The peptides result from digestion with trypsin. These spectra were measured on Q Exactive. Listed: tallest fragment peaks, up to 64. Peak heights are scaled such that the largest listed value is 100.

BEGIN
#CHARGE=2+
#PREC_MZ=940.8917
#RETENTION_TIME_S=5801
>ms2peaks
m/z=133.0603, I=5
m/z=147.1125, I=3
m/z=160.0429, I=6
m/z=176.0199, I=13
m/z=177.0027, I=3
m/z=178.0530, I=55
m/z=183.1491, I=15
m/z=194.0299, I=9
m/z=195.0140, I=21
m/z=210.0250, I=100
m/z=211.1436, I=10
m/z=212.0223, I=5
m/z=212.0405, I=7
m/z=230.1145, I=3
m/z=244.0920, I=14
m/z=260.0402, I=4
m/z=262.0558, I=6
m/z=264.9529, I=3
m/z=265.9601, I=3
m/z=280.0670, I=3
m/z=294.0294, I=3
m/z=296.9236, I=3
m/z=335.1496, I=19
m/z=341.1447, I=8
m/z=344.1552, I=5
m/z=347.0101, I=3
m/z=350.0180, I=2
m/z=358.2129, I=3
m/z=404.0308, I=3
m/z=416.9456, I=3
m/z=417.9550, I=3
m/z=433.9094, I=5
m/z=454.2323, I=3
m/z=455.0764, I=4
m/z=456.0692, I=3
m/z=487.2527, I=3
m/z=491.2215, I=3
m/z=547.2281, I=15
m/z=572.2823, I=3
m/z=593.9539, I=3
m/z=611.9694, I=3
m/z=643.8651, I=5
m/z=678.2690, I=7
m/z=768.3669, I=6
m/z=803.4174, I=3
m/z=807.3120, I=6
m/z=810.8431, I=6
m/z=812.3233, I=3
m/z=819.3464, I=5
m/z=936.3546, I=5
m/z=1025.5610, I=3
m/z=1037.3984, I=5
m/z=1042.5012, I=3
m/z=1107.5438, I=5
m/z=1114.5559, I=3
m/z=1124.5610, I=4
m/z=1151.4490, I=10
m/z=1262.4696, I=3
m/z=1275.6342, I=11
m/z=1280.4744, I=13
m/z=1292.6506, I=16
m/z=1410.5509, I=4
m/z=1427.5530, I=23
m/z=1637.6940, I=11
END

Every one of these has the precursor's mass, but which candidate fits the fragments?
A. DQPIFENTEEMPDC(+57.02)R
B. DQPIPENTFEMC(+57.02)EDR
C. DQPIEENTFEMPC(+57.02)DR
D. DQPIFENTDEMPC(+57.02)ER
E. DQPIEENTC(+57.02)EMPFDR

Option A: DQPIFENTEEMPDC(+57.02)R. Count the b and y ions that match: 14 for A, 7 for B, 9 for C, 10 for D and 6 for E.

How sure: secure, 99%
Annotated peaks: 335.1496 = y_2, 547.2281 = y_4, 678.2690 = y_5, 807.3120 = y_6, 936.3546 = y_7, 1037.3984 = y_8, 1151.4490 = y_9, 1280.4744 = y_10, 1427.5530 = y_11, 1637.6940 = y_13, 819.3464 = y_13²⁺, 244.0920 = b_2, 341.1447 = b_3, 454.2323 = b_4, 1262.4696 = y_10-H2O, 810.8431 = y_13-NH3²⁺, 358.2129 = internal PIF, 487.2527 = internal PIFE